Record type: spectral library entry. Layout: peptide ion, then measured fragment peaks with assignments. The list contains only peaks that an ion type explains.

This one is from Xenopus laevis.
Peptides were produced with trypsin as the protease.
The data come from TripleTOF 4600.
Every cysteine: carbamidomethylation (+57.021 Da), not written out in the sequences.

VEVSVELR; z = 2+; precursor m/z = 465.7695
229.119 34 b2
288.204 8 y2
603.347 49 y5
702.421 100 y6
831.460 16 y7
930.531 21 prec
Assignment confidence: very strong, 99%